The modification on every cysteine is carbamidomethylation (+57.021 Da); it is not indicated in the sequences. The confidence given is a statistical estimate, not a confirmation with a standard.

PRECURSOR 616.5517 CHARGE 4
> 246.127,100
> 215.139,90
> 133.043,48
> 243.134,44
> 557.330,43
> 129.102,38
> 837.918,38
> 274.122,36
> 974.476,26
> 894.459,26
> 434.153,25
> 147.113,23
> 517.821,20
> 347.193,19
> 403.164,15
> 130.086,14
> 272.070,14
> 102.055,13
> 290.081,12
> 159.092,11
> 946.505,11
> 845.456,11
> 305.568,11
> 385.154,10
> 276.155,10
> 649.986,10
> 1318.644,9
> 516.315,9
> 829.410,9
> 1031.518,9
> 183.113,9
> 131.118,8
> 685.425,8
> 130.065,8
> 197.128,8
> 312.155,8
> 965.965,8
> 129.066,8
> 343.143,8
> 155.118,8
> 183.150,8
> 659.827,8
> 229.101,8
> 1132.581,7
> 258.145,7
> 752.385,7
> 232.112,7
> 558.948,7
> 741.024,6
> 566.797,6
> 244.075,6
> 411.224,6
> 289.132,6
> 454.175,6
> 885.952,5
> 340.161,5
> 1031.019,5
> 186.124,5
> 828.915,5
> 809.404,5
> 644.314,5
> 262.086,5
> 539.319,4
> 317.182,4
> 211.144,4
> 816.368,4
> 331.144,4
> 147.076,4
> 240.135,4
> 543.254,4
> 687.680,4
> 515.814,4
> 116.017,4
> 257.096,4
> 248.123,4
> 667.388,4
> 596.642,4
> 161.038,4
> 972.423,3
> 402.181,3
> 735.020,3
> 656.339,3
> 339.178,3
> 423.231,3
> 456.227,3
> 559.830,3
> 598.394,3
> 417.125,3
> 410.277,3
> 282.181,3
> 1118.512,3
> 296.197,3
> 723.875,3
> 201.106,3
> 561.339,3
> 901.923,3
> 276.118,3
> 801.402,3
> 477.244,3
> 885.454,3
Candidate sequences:
1. LECLCLGNGKGEWTCKPIAEK (99%)
Precursor mass error: +0.8 ppm | Bond coverage: 17 of 20 | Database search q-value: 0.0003 | Source protein: Fibronectin (Fn1, P11276) | Protein positions: 166-186
Annotation:
102.055  imm E
129.102  y1-H2O
130.086  y1-NH3
133.043  imm C(cam)
147.113  y1
159.092  imm W
183.150  int. PI-CO
186.124  int. GK
211.144  int. PI
215.139  a2
243.134  b2
244.075  int. TC-H2O
246.127  int. CL-CO
258.145  y2-H2O
262.086  int. TC
272.070  int. EC-H2O
274.122  int. CL
276.155  y2
282.181  int. PIA
289.132  int. CK
290.081  int. EC
331.144  int. CLG
347.193  y3
385.154  b3-H2O
403.164  b3
410.277  int. KPIA
411.224  int. PIAE
423.231  y7++
434.153  int. CLC
539.319  y5-H2O
557.330  y5
558.948  y15+++
566.797  y9++
596.642  y16+++
649.986  y17+++
659.827  y11++
685.425  y6
687.680  y18+++
723.875  y12++
741.024  y19+++
752.385  y13++
809.404  y14++
828.915  y15-H2O++
829.410  y15-NH3++
837.918  y15++
845.456  y7
885.454  y16-H2O++
885.952  y16-NH3++
894.459  y16++
946.505  y8
965.965  y17-NH3++
974.476  y17++
1031.019  y18++
1031.518  y18++ M+1
1132.581  y9
1318.644  y11

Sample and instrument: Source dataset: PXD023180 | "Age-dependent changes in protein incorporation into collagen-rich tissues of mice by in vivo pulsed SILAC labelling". Species sampled: Mus musculus. Sample conditions: treatment: pulsed SILAC heavy lysine diet. Proteins were digested with trypsin. Fragmentation by HCD.